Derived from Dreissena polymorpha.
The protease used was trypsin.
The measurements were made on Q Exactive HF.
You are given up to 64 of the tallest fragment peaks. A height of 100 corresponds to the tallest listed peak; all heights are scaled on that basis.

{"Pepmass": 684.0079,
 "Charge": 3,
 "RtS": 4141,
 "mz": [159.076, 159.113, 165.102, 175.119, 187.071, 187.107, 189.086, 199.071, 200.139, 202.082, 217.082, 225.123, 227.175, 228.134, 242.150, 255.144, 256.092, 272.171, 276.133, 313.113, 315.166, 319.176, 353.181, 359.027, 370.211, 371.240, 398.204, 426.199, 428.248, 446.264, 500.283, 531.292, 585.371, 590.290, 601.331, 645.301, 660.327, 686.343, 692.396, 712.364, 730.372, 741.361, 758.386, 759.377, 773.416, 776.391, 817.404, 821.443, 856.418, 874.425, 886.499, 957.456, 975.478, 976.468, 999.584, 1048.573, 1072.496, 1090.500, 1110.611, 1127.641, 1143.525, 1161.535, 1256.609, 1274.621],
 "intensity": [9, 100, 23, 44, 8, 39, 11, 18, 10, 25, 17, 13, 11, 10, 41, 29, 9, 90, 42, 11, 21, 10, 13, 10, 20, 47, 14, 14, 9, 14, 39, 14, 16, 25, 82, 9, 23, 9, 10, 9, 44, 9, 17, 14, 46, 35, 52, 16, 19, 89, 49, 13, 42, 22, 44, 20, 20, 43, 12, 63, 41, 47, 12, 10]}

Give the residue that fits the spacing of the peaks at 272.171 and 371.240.
The peaks are 99.069 apart, matching valine (V) with residue mass 99.068.

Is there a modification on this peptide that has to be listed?
No.

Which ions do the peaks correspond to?
| m/z | ion |
|---|---|
| 175.119 | y1 +R |
| 272.171 | y2 +P |
| 371.240 | y3 +V |
| 500.283 | y4 +E |
| 601.331 | y5 +T |
| 730.372 | y6 +E |
| 817.404 | y7 +S |
| 874.425 | y8 +G |
| 975.478 | y9 +T |
| 1090.500 | y10 +D |
| 1161.535 | y11 +A |
| 1274.621 | y12 +L |
| 187.107 | b2 +SV |
| 776.391 | b7 |
| 255.144 | y2-NH3 |
| 712.364 | y6-H2O |
| 856.418 | y8-H2O |
| 957.456 | y9-H2O |
| 1072.496 | y10-H2O |
| 1143.525 | y11-H2O |
| 1256.609 | y12-H2O |
| 645.301 | b6-H2O |
| 758.386 | b7-H2O |
| 159.113 | a2 |
| 159.076 | int TG |
| 187.071 | int AD |
| 189.086 | int DT-CO |
| 199.071 | int DT-H2O |
| 200.139 | int NL-CO |
| 202.082 | int SN |
| 217.082 | int DT |
| 227.175 | int LL |
| 228.134 | int NL |
| 276.133 | int FQ |
| 315.166 | int SNL |
| 428.248 | int SNLL |

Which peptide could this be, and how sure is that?
SVFQSNLLADTGSETEVPR
P(correct): 99%

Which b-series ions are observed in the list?
b2 and b7.

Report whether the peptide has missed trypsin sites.
None.